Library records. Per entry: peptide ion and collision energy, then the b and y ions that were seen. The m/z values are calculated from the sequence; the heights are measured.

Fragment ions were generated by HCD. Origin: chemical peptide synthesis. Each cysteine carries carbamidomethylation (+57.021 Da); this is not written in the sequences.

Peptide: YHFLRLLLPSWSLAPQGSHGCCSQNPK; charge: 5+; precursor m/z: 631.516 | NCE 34
147.1128(136) = y1; 244.1656(323) = y2;
301.1295(219) = b2; 358.2085(77) = y3;
448.1979(46) = b3; 472.2793(66) = b7²⁺;
486.2067(374) = y13³⁺; 528.8213(200) = b8²⁺;
544.2240(38) = y9²⁺; 573.2991(57) = y5;
577.3477(54) = b9²⁺; 616.2508(141) = y11²⁺;
620.8637(126) = b10²⁺; 713.9033(76) = b11²⁺;
717.3831(48) = b5; 728.8065(1000) = y13²⁺;
757.4194(130) = b12²⁺; 764.3250(140) = y14²⁺;
943.5512(96) = b7; 950.3818(65) = y8;
1056.6353(360) = b8; 1231.4943(44) = y11;
1240.7201(41) = b10

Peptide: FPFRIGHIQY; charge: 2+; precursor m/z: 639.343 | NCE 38
182.0812(406) = y1; 245.1284(58) = b2;
310.1397(103) = y2; 428.2348(531) = b7²⁺;
484.7769(83) = b8²⁺; 548.2980(128) = b4;
565.8089(58) = y9²⁺; 718.4035(174) = b6;
855.4624(1000) = b7; 968.5465(169) = b8;
1033.5577(166) = y8; 1130.6106(161) = y9

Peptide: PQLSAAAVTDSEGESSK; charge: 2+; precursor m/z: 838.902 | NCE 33
147.1128(31) = y1; 226.1186(1000) = b2;
234.1448(45) = y2; 321.1768(109) = y3;
339.2027(302) = b3; 426.2347(107) = b4;
450.2195(30) = y4; 497.2718(56) = b5;
507.2409(194) = y5; 568.3090(64) = b6;
636.2835(45) = y6; 639.3461(58) = b7;
723.3156(225) = y7; 738.4145(32) = b8;
939.3901(289) = y9; 954.4891(12) = b10;
1038.4586(187) = y10; 1109.4957(232) = y11;
1180.5328(210) = y12; 1251.5699(137) = y13;
1338.6019(257) = y14; 1451.6860(191) = y15

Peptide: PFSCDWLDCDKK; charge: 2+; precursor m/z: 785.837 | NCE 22
147.1128(162) = y1; 245.1284(538) = b2;
275.2078(851) = y2; 332.1605(207) = b3;
390.2347(104) = y3; 492.1911(143) = b4;
550.2654(678) = y4; 607.2181(1000) = b5;
620.2603(71) = y9²⁺; 663.7763(727) = y10²⁺;
665.2923(362) = y5; 737.3105(793) = y11²⁺;
778.3763(320) = y6; 793.2974(187) = b6;
906.3815(199) = b7; 964.4557(883) = y7;
1021.4084(568) = b8; 1079.4827(184) = y8;
1239.5133(286) = y9; 1296.4659(870) = b10;
1326.5453(879) = y10; 1424.5609(197) = b11;
1473.6138(143) = y11

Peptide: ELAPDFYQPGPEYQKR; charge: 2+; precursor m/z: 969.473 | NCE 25
175.1190(36) = y1; 243.1339(30) = b2;
673.3192(32) = b6; 706.8515(150) = y11²⁺;
812.8914(1000) = y13²⁺; 836.3825(97) = b7;
848.4099(396) = y14²⁺; 904.9520(41) = y15²⁺;
964.4411(223) = b8; 974.5054(785) = y8;
1102.5640(178) = y9; 1265.6273(90) = y10

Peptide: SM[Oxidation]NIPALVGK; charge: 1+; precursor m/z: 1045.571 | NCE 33
204.1343(46) = y2; 235.0747(284) = b2;
303.2027(135) = y3; 349.1176(418) = b3;
416.2867(129) = y4; 462.2017(243) = b4;
487.3239(23) = y5; 559.2545(22) = b5;
584.3766(1000) = y6; 630.2916(92) = b6;
697.4607(52) = y7; 743.3756(92) = b7;
811.5036(27) = y8; 842.4440(99) = b8;
899.4655(21) = b9

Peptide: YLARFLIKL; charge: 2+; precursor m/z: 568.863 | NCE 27
132.1019(62) = y1; 260.1969(349) = y2;
277.1547(58) = b2; 373.2809(30) = y3;
382.7263(24) = b6²⁺; 430.7895(18) = y7²⁺;
503.3158(71) = b8²⁺; 504.2929(25) = b4;
651.3613(26) = b5; 764.4454(235) = b6;
860.5717(99) = y7; 877.5294(1000) = b7

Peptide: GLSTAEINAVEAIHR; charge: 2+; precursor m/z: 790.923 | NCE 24
171.1128(53) = b2; 175.1190(178) = y1;
258.1448(46) = b3; 312.1779(387) = y2;
359.1925(25) = b4; 425.2619(149) = y3;
430.2296(107) = b5; 496.2990(251) = y4;
511.7907(26) = y9²⁺; 559.2722(247) = b6;
576.3120(82) = y10²⁺; 611.8306(115) = y11²⁺;
625.3416(406) = y5; 662.3544(267) = y12²⁺;
672.3563(222) = b7; 705.8704(497) = y13²⁺;
724.4100(347) = y6; 762.4125(23) = y14²⁺;
786.3992(61) = b8; 795.4471(337) = y7;
857.4363(105) = b9; 909.4901(1000) = y8;
956.5048(96) = b10; 1022.5742(546) = y9;
1085.5474(59) = b11; 1151.6167(472) = y10;
1156.5845(50) = b12; 1222.6538(235) = y11;
1269.6685(60) = b13; 1323.7015(58) = y12;
1406.7274(88) = b14; 1410.7335(49) = y13

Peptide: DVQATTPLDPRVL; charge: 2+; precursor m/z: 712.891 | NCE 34
132.1019(5) = y1; 215.1026(75) = b2;
231.1703(2) = y2; 343.1612(147) = b3;
387.2714(4) = y3; 405.2476(20) = y7²⁺;
414.1983(59) = b4; 455.7715(3) = y8²⁺;
484.3242(1000) = y4; 515.2460(11) = b5;
599.3511(6) = y5; 616.2937(2) = b6;
809.4880(130) = y7; 910.5356(51) = y8;
1011.5833(61) = y9; 1082.6205(43) = y10;
1210.6790(5) = y11

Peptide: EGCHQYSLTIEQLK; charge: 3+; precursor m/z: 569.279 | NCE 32
147.1128(212) = y1; 260.1969(196) = y2;
315.6947(39) = y5²⁺; 366.2185(73) = y6²⁺;
388.2554(156) = y3; 517.2980(608) = y4;
538.7269(43) = b9²⁺; 612.2195(95) = b5;
630.3821(522) = y5; 731.4298(1000) = y6;
775.2828(104) = b6; 844.5139(255) = y7;
862.3148(185) = b7; 931.5459(144) = y8;
975.3989(41) = b8; 1559.7158(40) = b13

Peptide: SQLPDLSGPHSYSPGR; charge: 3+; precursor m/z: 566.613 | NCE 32
175.1190(30) = y1; 216.0979(705) = b2;
329.1819(191) = b3; 402.1934(20) = y7²⁺;
416.2252(46) = y4; 426.2347(13) = b4;
450.7198(24) = y8²⁺; 479.2305(44) = y9²⁺;
522.7465(107) = y10²⁺; 579.2885(250) = y5;
636.8020(125) = y12²⁺; 641.8068(9) = b12²⁺;
666.3206(99) = y6; 685.3228(1000) = b13²⁺;
685.3284(1000) = y13²⁺; 741.8704(228) = y14²⁺;
798.3992(5) = b8; 803.3795(25) = y7;
900.4323(74) = y8; 957.4537(93) = y9;
1044.4857(84) = y10; 1157.5698(26) = y11;
1272.5967(27) = y12

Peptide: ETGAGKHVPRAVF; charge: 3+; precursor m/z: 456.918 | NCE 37
166.0863(136) = y1; 231.0975(16) = b2;
265.1547(8) = y2; 288.1190(3) = b3;
344.7107(3) = y6²⁺; 413.2401(115) = y7²⁺;
477.2876(16) = y8²⁺; 492.2929(32) = y4;
505.7983(40) = y9²⁺; 541.3169(37) = y10²⁺;
552.7991(7) = b11²⁺; 569.8276(113) = y11²⁺;
589.3456(1000) = y5; 620.3515(29) = y12²⁺;
688.4141(237) = y6; 825.4730(213) = y7;
953.5679(5) = y8; 1010.5894(14) = y9

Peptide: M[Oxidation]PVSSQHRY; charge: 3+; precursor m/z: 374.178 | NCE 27
182.0812(129) = y1; 238.1242(269) = y3²⁺;
338.1823(404) = y2; 345.6695(561) = y5²⁺;
389.1855(682) = y6²⁺; 438.7198(514) = y7²⁺;
475.2412(950) = y3; 487.2462(882) = y8²⁺;
603.2997(141) = y4; 690.3318(280) = y5;
777.3638(1000) = y6

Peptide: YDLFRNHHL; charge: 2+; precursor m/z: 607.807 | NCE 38
132.1019(20) = y1; 269.1608(678) = y2;
279.0975(281) = b2; 392.1816(98) = b3;
406.2197(40) = y3; 412.2197(99) = y6²⁺;
468.7617(61) = y7²⁺; 473.7301(36) = b7²⁺;
520.2626(84) = y4; 526.2752(30) = y8²⁺;
539.2500(20) = b4; 542.2596(57) = b8²⁺;
676.3638(67) = y5; 695.3511(221) = b5;
809.3940(336) = b6; 823.4322(224) = y6;
936.5162(163) = y7; 946.4530(1000) = b7;
1051.5432(176) = y8